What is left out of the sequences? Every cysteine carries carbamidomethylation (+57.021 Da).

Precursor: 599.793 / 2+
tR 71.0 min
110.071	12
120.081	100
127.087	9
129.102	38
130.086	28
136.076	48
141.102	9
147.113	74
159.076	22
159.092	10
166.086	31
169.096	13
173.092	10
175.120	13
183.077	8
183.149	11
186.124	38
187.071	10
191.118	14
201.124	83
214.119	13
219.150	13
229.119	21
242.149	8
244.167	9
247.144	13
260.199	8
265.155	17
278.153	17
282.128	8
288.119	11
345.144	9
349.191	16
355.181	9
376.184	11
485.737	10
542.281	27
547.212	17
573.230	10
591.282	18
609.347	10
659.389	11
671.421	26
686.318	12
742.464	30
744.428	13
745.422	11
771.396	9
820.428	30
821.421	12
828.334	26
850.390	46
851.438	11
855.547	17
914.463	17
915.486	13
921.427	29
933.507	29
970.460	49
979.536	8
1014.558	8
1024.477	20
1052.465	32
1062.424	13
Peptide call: DIGNIISDAMK, carrying a sodium ion in place of a proton (+21.982 Da) at an undetermined site
Est. probability: 90%
Organism: Mus musculus; Measured neutral mass: 1197.571 Da
Labelled peaks: y1-H2O 129.102 | y1-NH3 130.086 | y1 147.113 | a2 201.124 | b2 229.119 | y2 278.153 | y3 349.191 | y9^2 485.737 | y10^2 542.281 | y5 573.230 | precursor-NH3^2 591.282 | y6 686.318 | b8 850.390 | b9 921.427 | y9 970.460 | a10 1024.477 | b10 1052.465

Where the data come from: This sample is of Mus musculus origin. Recorded for this sample: material: primary myoblasts; genotype: floxed control (Tnf flox); time: 2 days differentiation; extract: cytoplasmic protein fraction. Cleavage enzyme: trypsin. Fragment spectra were generated by HCD and measured on Orbitrap Exploris 480.